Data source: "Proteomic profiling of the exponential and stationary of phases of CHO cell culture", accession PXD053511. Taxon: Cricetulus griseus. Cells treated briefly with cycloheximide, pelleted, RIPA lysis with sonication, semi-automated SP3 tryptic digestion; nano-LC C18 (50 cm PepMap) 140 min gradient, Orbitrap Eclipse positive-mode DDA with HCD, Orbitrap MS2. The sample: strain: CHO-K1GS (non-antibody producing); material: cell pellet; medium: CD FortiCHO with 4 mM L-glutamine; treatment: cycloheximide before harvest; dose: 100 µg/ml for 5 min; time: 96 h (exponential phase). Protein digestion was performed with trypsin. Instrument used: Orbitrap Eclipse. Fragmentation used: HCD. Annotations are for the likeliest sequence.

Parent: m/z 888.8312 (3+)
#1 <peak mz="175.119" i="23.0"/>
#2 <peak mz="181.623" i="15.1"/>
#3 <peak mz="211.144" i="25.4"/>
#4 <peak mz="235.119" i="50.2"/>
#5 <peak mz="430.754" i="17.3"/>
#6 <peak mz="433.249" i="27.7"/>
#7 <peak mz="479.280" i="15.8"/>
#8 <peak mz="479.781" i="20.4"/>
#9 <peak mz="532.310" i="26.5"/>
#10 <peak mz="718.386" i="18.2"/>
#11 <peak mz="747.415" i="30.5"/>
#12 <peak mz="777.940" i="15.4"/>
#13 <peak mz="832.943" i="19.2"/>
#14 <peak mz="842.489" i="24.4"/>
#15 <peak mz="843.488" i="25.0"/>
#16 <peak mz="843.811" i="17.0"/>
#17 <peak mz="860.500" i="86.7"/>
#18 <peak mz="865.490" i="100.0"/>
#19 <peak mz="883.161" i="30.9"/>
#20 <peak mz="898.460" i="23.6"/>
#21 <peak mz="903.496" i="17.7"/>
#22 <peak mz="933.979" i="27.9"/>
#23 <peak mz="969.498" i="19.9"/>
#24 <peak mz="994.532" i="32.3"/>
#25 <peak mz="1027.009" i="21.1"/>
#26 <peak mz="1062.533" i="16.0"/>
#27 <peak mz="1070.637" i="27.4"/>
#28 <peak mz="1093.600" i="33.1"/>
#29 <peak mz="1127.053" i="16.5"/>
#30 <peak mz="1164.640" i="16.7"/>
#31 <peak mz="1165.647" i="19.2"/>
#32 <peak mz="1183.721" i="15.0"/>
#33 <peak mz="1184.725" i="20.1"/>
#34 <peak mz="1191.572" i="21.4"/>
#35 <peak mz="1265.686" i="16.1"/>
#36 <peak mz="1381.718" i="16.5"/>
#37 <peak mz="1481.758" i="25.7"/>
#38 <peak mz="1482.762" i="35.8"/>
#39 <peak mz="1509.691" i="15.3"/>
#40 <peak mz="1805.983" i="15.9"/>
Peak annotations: 211.14 -> internal PL; 235.12 -> b2; 430.75 -> b8²⁺; 433.25 -> y9²⁺; 479.28 -> b9²⁺; 532.31 -> y6; 747.42 -> b7; 842.49 -> b8-H2O; 843.49 -> b8-H2O+i; 860.50 -> b8; 865.49 -> y9; 883.16 -> parent-NH3³⁺; 994.53 -> y10; 1070.64 -> b10; 1093.60 -> y11; 1164.64 -> y12; 1165.65 -> y12+i; 1183.72 -> b11; 1184.73 -> b11+i; 1265.69 -> y13; 1481.76 -> y15; 1482.76 -> y15+i
Ranked matches:
- HPLTGQLLPLITDTAVEPHVGTGAVK (confidence 90%)
Modifications: none
Molecular formula: C120H198N32O36
Monoisotopic mass: 2663.4647 Da
Precursor error: +2.7 ppm
Intensity explained: 67%
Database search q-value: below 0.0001
Observed mass: 2663.472 Da
Order not shown by the fragments: H1-P2, L3-L7, T12-D13, P18-V20, G21-K26